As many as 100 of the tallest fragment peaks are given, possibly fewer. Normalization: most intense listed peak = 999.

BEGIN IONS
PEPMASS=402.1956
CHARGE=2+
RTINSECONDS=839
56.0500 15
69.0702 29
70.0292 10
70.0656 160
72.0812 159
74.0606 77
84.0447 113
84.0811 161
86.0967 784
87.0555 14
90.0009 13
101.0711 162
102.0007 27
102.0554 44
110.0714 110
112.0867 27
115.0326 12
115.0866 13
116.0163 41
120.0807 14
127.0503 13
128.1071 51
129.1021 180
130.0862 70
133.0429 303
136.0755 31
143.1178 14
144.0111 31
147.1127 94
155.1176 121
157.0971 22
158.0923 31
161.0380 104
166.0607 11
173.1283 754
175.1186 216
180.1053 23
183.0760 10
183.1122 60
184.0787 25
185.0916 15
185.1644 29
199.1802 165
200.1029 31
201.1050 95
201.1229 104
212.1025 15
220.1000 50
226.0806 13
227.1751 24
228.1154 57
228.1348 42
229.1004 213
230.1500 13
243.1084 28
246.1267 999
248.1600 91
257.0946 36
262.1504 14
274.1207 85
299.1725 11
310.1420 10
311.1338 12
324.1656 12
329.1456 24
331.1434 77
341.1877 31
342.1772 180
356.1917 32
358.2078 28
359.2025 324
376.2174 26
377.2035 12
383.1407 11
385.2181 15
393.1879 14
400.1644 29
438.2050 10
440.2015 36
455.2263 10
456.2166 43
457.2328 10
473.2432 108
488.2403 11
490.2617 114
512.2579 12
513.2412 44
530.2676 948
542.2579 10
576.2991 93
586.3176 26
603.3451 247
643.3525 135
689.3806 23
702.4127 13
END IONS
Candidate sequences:
* C(+57.02)LGNPSR (0.99)
Error: +1.3 ppm | Matched intensity: 51% | Bond coverage: 6 of 6 | Protein match: H(+)-transporting two-sector ATPase (MEDL_28798, A0A8S3S9G9) | Protein positions: 332-338 | Stretches of unproven order: none
Explained peaks: 70.0656 (Imm-P); 86.0967 (Imm-L/I); 87.0555 (Imm-N); 112.0867 (Imm-R-NH3); 133.0429 (a1); 157.0971 (internal PS-CO); 158.0923 (y1-NH3); 175.1186 (y1); 185.0916 (internal PS); 212.1025 (internal NP); 246.1267 (a2); 262.1504 (y2); 274.1207 (b2); 331.1434 (b3); 341.1877 (y3-H2O); 342.1772 (y3-NH3); 359.2025 (y3); 393.1879 (p-H2O^2); 456.2166 (y4-NH3); 473.2432 (y4); 512.2579 (y5-H2O); 513.2412 (y5-NH3); 530.2676 (y5); 643.3525 (y6)

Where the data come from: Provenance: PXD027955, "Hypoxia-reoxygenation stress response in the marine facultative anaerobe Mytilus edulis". The sample is from Mytilus edulis. Proteins were digested with trypsin. The experiment used Q Exactive as its mass spectrometer.